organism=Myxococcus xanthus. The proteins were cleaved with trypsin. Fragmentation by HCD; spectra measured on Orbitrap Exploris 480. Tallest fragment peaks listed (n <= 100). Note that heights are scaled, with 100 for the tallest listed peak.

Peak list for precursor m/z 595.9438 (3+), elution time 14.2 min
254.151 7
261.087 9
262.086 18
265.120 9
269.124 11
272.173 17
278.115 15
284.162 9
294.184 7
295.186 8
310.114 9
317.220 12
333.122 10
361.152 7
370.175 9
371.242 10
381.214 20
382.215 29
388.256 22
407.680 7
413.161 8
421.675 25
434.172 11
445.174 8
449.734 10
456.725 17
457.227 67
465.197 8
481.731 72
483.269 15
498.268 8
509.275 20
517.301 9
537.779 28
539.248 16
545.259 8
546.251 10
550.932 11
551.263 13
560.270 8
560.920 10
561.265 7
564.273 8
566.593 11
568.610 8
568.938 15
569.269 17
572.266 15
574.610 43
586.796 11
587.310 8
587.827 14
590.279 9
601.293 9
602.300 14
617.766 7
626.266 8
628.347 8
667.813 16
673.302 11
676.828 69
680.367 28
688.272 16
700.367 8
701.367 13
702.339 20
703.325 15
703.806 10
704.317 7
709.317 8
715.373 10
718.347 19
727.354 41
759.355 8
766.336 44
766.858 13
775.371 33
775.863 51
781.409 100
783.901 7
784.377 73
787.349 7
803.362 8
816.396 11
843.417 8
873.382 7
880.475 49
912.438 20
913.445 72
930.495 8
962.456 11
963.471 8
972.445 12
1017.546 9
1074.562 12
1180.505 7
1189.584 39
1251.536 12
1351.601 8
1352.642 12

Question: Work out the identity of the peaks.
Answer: b3-CH4SO (269.124); N[+0.9840]GH internal (310.114); y3 (317.220); b3 (333.122); b4-CH4SO (370.175); y4 (388.256); b4 (434.172); TYEA internal (465.197); y9++ (509.275); y5 (517.301); y10++ (537.779); y15+++ (572.266); prec-CH4SO+++ (574.610); b11-H2O++ (626.266); y12-H2O++ (667.813); y12++ (676.828); y6 (680.367); y13-H2O++ (718.347); y13++ (727.354); y14-H2O++ (775.371); y14-NH3++ (775.863); y7 (781.409); y14++ (784.377); y8 (880.475); y9 (1017.546); y10 (1074.562); y11 (1189.584); y12 (1352.642)

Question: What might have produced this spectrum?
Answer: {"AM[+15.9949]NTYN[+0.9840]GHVTYEAVAK": 0.99}